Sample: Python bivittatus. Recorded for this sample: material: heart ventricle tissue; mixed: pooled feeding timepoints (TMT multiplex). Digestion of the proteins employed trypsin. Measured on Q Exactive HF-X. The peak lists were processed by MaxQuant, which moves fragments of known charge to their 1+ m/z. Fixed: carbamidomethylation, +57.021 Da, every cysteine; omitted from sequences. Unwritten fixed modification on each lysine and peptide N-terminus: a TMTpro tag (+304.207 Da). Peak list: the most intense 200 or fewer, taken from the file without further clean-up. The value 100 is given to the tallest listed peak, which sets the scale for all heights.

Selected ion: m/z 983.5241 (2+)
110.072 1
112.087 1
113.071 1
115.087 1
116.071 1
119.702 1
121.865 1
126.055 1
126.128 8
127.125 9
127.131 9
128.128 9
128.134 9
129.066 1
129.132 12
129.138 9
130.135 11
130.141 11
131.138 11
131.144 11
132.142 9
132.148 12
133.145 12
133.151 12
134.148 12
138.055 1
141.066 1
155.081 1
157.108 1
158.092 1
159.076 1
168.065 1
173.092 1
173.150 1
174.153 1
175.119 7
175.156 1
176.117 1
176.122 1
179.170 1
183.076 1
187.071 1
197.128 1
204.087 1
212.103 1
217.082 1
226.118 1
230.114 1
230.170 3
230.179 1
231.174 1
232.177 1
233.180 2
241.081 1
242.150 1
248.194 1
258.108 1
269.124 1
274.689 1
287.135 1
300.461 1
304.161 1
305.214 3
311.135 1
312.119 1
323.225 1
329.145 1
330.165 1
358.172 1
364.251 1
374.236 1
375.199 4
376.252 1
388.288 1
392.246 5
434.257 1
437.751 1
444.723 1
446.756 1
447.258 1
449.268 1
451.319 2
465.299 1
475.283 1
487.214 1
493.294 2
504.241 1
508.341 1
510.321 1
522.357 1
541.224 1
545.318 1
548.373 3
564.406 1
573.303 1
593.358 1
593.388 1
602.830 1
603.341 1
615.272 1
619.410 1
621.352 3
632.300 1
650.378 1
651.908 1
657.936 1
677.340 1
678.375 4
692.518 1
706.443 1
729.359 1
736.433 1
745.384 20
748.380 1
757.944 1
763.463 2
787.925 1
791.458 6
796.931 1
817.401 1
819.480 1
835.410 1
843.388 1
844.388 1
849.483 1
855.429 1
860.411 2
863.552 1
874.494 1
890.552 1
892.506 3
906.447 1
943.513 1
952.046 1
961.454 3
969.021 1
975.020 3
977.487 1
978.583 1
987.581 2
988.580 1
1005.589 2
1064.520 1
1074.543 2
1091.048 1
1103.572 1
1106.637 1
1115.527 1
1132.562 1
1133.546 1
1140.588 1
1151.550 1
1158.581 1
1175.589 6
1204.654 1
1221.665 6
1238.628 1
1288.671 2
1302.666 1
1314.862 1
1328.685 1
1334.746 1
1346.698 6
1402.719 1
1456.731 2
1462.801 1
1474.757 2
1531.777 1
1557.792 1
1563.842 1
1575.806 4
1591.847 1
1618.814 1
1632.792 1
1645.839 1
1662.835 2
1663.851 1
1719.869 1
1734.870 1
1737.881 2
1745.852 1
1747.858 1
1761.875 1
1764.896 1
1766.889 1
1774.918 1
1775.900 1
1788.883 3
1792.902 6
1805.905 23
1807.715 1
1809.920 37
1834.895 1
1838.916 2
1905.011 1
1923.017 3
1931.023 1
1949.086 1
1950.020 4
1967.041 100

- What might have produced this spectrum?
  STQGITLTDLQEAER
Probability: 99%

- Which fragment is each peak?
  * 112.09 = immonium R-NH3
* 126.13 = reporter
* 127.13 = reporter
* 127.13 = reporter
* 128.13 = reporter
* 128.13 = reporter
* 129.13 = reporter
* 129.14 = reporter
* 130.14 = reporter
* 130.14 = reporter
* 131.14 = reporter
* 131.14 = reporter
* 132.14 = reporter
* 132.15 = reporter
* 133.15 = reporter
* 133.15 = reporter
* 134.15 = reporter
* 157.11 = y1-H2O
* 158.09 = y1-NH3
* 175.12 = y1
* 176.12 = y1 M+1
* 287.14 = y2-NH3
* 304.16 = y2
* 305.21 = tag ion
* 311.14 = int. QEA-H2O
* 329.15 = int. QEA
* 330.17 = int. LTD
* 358.17 = y3-NH3
* 364.25 = a1
* 375.20 = y3
* 392.25 = b1
* 465.30 = a2
* 475.28 = b2-H2O
* 487.21 = y4-NH3
* 493.29 = b2
* 504.24 = y4
* 593.36 = a3
* 603.34 = b3-H2O
* 615.27 = y5-NH3
* 621.35 = b3
* 632.30 = y5
* 650.38 = a4
* 678.38 = b4
* 745.38 = y6
* 763.46 = a5
* 791.46 = b5
* 843.39 = y7-NH3
* 860.41 = y7
* 874.49 = b6-H2O
* 892.51 = b6
* 961.45 = y8
* 975.02 = precursor-NH3^2
* 987.58 = b7-H2O
* 988.58 = b7-H2O M+1
* 1005.59 = b7
* 1074.54 = y9
* 1106.64 = b8
* 1175.59 = y10
* 1221.67 = b9
* 1288.67 = y11
* 1334.75 = b10
* 1456.73 = y13-NH3
* 1462.80 = b11
* 1591.85 = b12
* 1774.92 = b14-NH3

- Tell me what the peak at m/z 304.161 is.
  What appears at m/z 304.161 is y2, namely the last 2 residues (ER), charge 1+.

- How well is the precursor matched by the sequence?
  m/z (calc) = 983.5242; error = -0.1 ppm.

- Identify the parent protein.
  Protein phosphatase 1 regulatory subunit (PPP1R12B, A0A9F5N2M2), residues 702 to 716.